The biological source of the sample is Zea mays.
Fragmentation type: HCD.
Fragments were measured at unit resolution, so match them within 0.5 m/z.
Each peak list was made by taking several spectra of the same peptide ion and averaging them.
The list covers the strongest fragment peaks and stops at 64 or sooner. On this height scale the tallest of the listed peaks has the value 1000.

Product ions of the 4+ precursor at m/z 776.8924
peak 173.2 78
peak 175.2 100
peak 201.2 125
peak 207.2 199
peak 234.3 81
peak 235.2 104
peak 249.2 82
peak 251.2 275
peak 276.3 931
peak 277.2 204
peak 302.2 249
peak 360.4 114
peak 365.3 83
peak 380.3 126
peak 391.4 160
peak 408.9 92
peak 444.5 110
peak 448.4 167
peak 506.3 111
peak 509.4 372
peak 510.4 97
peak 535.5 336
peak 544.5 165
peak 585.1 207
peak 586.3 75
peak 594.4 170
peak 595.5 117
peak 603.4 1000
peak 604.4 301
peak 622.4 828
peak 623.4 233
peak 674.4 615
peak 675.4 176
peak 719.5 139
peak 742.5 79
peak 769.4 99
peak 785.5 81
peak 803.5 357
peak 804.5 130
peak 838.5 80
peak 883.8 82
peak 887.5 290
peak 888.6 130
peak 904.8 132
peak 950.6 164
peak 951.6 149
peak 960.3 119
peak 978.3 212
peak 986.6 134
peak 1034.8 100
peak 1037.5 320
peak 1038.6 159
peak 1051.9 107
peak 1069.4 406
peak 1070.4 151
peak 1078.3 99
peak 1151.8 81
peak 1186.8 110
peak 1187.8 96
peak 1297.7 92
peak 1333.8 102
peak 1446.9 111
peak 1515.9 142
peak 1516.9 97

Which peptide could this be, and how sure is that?
LHEELPPAVTVLWGHQFLSFEAPDDTR (confident, 99%)

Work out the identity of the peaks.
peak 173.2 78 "unknown"
peak 175.2 100 "y1"
peak 201.2 125 "unknown"
peak 207.2 199 "unknown"
peak 234.3 81 "unknown"
peak 235.2 104 "unknown"
peak 249.2 82 "unknown"
peak 251.2 275 "b2"
peak 276.3 931 "y2"
peak 277.2 204 "unknown"
peak 302.2 249 "unknown"
peak 360.4 114 "b6++"
peak 365.3 83 "unknown"
peak 380.3 126 "b3"
peak 391.4 160 "y3"
peak 408.9 92 "b7++"
peak 444.5 110 "b8++"
peak 448.4 167 "unknown"
peak 506.3 111 "y4"
peak 509.4 372 "b4"
peak 510.4 97 "b4 isotope"
peak 535.5 336 "unknown"
peak 544.5 165 "b10++"
peak 585.1 207 "unknown"
peak 586.3 75 "unknown"
peak 594.4 170 "unknown"
peak 595.5 117 "unknown"
peak 603.4 1000 "y5"
peak 604.4 301 "y5 isotope"
peak 622.4 828 "b5"
peak 623.4 233 "b5 isotope"
peak 674.4 615 "y6"
peak 675.4 176 "y6 isotope"
peak 719.5 139 "b6"
peak 742.5 79 "unknown"
peak 769.4 99 "unknown"
peak 785.5 81 "y7-H2O"
peak 803.5 357 "y7"
peak 804.5 130 "y7 isotope"
peak 838.5 80 "unknown"
peak 883.8 82 "unknown"
peak 887.5 290 "b8"
peak 888.6 130 "b8 isotope"
peak 904.8 132 "b16++"
peak 950.6 164 "y8"
peak 951.6 149 "unknown"
peak 960.3 119 "y16++"
peak 978.3 212 "b17++"
peak 986.6 134 "b9"
peak 1034.8 100 "b18++"
peak 1037.5 320 "y9"
peak 1038.6 159 "y9 isotope"
peak 1051.9 107 "unknown"
peak 1069.4 406 "b19-H2O++"
peak 1070.4 151 "unknown"
peak 1078.3 99 "b19++"
peak 1151.8 81 "b20++"
peak 1186.8 110 "b11"
peak 1187.8 96 "b11 isotope"
peak 1297.7 92 "y11"
peak 1333.8 102 "unknown"
peak 1446.9 111 "unknown"
peak 1515.9 142 "unknown"
peak 1516.9 97 "unknown"

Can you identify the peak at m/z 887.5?
You are looking at b8 at m/z 887.5, which corresponds to the first 8 residues (LHEELPPA), charge 1+.